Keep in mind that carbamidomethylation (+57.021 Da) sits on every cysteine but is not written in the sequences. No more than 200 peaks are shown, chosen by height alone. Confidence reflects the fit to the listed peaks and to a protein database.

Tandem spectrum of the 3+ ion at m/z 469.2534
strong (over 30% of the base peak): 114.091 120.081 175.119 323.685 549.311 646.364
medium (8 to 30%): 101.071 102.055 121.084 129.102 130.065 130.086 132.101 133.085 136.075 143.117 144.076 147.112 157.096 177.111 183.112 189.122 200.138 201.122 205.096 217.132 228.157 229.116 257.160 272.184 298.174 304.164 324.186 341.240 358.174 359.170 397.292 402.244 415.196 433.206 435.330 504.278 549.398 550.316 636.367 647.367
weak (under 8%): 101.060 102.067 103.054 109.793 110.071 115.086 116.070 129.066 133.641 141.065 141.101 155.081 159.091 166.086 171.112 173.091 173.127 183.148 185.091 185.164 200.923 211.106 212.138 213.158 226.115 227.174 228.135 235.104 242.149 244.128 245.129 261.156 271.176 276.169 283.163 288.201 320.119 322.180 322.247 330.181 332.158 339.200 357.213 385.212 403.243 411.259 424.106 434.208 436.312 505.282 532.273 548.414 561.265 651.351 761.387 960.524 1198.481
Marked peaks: imm(F) at 120.081 | y5 at 646.364 | y4 at 549.311 | y1 at 175.119 | y5++ at 323.685 | a2 at 201.122 | y3 at 402.244 | y5 isotope at 647.367 | b2 at 229.116 | y5++ isotope at 324.186 | b4-H2O at 415.196 | b4 at 433.206 | y4 isotope at 550.316 | b3-H2O at 358.174 | imm(F) isotope at 121.084 | a1 at 102.055 | internal-PFN at 359.170 | internal-VFG at 304.164 | a5 at 504.278 | b5 at 532.273 | y6 at 761.387 | y3-NH3 at 385.212 | y3 isotope at 403.243 | y2 at 288.201 | b4 isotope at 434.208 | a5 isotope at 505.282 | y2-NH3 at 271.176 | b2-H2O at 211.106
Possible identities:
#1 EVFGVLDPFNIR [secure]
Modifications: none
Calculated mass: 1404.7402 Da
Precursor mass error: -1.3 ppm
Cleavages seen: 9 of 11
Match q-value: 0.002

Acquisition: The peptides come from proteins digested with trypsin. Run on Q Exactive HF, fragmented with HCD.